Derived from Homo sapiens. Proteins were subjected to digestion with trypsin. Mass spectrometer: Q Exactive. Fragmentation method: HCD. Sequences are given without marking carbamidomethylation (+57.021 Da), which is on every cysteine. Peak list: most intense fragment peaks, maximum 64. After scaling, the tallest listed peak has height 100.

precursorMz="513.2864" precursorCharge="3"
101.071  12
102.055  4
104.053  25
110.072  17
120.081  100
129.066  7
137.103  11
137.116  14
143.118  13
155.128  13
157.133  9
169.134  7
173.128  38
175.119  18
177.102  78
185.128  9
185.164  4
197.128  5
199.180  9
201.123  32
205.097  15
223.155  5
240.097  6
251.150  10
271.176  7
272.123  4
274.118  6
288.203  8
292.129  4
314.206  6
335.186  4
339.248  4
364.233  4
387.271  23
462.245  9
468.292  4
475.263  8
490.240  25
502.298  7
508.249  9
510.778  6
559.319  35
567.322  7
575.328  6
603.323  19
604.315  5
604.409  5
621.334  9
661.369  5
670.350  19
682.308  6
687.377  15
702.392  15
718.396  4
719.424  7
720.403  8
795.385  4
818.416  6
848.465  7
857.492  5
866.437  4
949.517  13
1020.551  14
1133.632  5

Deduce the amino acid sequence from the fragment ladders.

Taking the precursor at m/z 513.2864 with its charge of 3+, we get a neutral mass of 1536.837 Da.

Starting from water plus a proton (19.018), the y series reads from the C-terminus:
y1 155.128: +136.110 = K(+8.01)
y3 339.248: +184.120 = tentatively A + L/I, order unknown
y4 468.292: +129.044 = E
y5 604.409: +136.117 = K(+8.01)
y6 719.424: +115.015 = D
y7 848.465: +129.041 = E
y8 949.517: +101.052 = T
y9 1020.551: +71.034 = A
y10 1133.632: +113.081 = L/I
Last y ion to MH+: 404.21 = a gap that this step does not resolve

The b ladder begins at 1.007 (a proton) and is read from the N-terminus:
b2 205.097: +204.090 = tentatively F + G, order unknown
b3 292.129: +87.032 = S

From b 292.129, y 1133.632 and the neutral mass: 113.09 = L/I

Reading, N- to C-terminus: <204.090>SLLATEDK(+8.01)E<184.120>K(+8.01) (unresolved stretches are given as masses). Mass does not tell L from I, so L stands for either.

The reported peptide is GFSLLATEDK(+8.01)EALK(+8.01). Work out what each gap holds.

204.090 Da is GF, whose residues add up to 204.090.
184.120 Da is AL, whose residues add up to 184.121.
The peptide's calculated mass is 1536.837 Da.

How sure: 0.99
Peak identities:
155.128 → y1 +K(+8.01)
339.248 → y3 +AL
468.292 → y4 +E
604.409 → y5 +K(+8.01)
719.424 → y6 +D
848.465 → y7 +E
949.517 → y8 +T
475.263 → y8++
1020.551 → y9 +A
510.778 → y9++
1133.632 → y10 +L
567.322 → y10++
205.097 → b2 +GF
292.129 → b3 +S
137.116 → y1-H2O
702.392 → y6-NH3
274.118 → b3-H2O
177.102 → a2
314.206 → internal SLL
102.055 → imm E
120.081 → imm F